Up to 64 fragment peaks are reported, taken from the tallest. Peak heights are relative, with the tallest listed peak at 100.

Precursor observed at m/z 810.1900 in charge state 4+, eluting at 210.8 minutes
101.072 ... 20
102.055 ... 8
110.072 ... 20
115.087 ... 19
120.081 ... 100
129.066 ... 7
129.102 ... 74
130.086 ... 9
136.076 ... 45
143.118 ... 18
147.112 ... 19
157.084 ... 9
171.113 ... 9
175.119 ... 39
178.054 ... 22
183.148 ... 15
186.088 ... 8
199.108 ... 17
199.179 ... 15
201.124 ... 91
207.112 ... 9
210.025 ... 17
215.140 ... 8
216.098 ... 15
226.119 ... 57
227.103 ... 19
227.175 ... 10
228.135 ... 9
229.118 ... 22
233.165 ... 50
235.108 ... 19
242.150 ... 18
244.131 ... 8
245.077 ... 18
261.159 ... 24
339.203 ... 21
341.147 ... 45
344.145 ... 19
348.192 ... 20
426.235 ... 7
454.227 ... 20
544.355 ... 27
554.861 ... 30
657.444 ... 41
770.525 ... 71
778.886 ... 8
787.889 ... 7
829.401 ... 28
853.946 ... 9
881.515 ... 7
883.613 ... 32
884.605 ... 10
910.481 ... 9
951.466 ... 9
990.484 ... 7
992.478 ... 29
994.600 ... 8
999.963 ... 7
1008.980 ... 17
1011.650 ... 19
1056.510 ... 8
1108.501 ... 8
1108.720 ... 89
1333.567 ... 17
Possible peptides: {"DLDELSRYPEDKITPEN(+0.98)LPQILLQLKR": "strong, 95%"}
Modified residues: deamidation on N17
Monoisotopic mass: 3236.7293 Da
Error: +0.5 ppm
Bonds covered: 15 of 26
Observed mass: 3236.731 Da
Order not fixed by the main ion series: D1-L2, E4-R7, P9-D11, K12-I13, T14-E16, Q24-K26
Peak labels:
  201.124 a2
  1108.720 y9
  770.525 y6
  226.119 int PQ
  136.076 imm(Y)
  657.444 y5
  175.119 y1
  883.613 y7
  554.861 y9²⁺
  992.478 b8
  829.401 b7
  544.355 y4
  229.118 b2
  339.203 int LPQ
  454.227 int N(+0.98)LPQ
  101.072 imm(Q)
  1011.650 y8
  227.103 int PE
  344.145 b3
  242.150 int QI
  245.077 int DE
  1008.980 b17²⁺
  199.108 int TP
  1333.567 b11
  199.179 int IL-CO
  227.175 int IL
  171.113 int TP-CO
  951.466 b16²⁺
  1056.510 b18-H2O²⁺
  244.131 int DK
  102.055 imm(E)
  778.886 b13-H2O²⁺
  215.140 int IT
  787.889 b13²⁺
  999.963 b17-H2O²⁺

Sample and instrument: The biological material was derived from Homo sapiens. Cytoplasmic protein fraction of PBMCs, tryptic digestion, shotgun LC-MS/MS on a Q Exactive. Conditions of this sample: material: peripheral blood mononuclear cells; treatment: inflammatory stimulation; extract: cytoplasmic protein fraction; method: Q Exactive, shotgun LC-MS/MS. The digest was prepared with trypsin. The peptide ions were fragmented by HCD.